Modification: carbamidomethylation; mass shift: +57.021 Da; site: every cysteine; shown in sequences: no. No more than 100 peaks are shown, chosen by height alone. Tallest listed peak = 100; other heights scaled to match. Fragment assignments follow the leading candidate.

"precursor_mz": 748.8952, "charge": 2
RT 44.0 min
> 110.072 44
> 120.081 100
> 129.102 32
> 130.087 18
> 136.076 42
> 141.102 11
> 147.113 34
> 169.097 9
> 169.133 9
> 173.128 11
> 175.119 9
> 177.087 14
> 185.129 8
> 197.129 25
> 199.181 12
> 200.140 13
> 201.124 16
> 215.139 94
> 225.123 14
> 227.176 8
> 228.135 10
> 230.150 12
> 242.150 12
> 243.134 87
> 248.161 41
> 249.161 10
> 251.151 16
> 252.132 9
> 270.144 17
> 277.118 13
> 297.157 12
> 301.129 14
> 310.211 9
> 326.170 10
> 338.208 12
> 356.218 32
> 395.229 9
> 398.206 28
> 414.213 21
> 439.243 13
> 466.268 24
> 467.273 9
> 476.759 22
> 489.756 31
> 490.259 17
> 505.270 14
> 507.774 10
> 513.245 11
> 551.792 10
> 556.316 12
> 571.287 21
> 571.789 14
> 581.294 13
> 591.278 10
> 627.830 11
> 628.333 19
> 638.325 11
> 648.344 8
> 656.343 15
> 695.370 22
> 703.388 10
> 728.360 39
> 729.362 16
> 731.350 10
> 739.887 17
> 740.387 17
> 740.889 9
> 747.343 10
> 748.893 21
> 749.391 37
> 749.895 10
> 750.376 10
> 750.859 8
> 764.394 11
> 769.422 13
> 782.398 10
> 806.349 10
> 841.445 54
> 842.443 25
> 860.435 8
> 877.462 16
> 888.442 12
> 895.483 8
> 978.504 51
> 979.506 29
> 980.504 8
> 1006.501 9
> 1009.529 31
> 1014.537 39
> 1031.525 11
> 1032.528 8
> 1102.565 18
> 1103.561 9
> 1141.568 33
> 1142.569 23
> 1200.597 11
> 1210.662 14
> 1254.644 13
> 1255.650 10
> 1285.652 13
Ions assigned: 120.08 is imm. F | 215.14 is a2 | 243.13 is b2 | 841.45 is y7 | 978.50 is y8 | 110.07 is imm. H | 136.08 is imm. Y | 248.16 is y2 | 728.36 is y6 | 749.39 is precursor++ M+1 | 147.11 is y1 | 1141.57 is y9 | 129.10 is y1-H2O | 356.22 is b3 | 489.76 is y8++ | 979.51 is y8 M+1 | 842.44 is y7 M+1 | 466.27 is y4 | 1142.57 is y9 M+1 | 414.21 is IYH internal | 571.29 is y9++ | 748.89 is precursor++ | 130.09 is y1-NH3 | 1102.57 is b9 | 490.26 is y8++ M+1 | 739.89 is precursor-H2O++ | 740.39 is precursor-H2O++ M+1 | 729.36 is y6 M+1 | 251.15 is HL internal | 656.34 is b5 | 301.13 is YH internal | 571.79 is y9++ M+1 | 225.12 is b2-H2O | 581.29 is y5 | 769.42 is b6 | 1254.64 is y10 | 199.18 is II-CO internal | 338.21 is b3-H2O | 230.15 is y2-H2O | 638.33 is b5-H2O | 513.25 is HLFD internal | 1031.53 is b8 | 627.83 is y10++ | 1255.65 is y10 M+1 | 749.90 is precursor++ M+2 | 249.16 is y2 M+1 | 395.23 is y3 | 740.89 is precursor-H2O++ M+2 | 1103.56 is b9 M+1 | 467.27 is y4 M+1 | 1032.53 is b8 M+1 | 980.50 is y8 M+2 | 227.18 is II internal
Leading candidate: EIIYHLFDAFTK (prob. 0.99)
Chemical formula: C73H105N15O19; Theoretical neutral mass: 1495.7711 Da; Error: +3.2 ppm; Share of listed intensity explained: 68%; Protein: Eukaryotic translation initiation factor 5B (EIF5B, O60841); Species: Homo sapiens

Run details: Sample species: Homo sapiens. Sample details: run type: fraction series; strain: Hep3B; material: cells; health: hepatocellular carcinoma; method: Q Exactive, data-dependent LC-MS/MS; fraction: fraction 18. Ion dissociation was performed by HCD.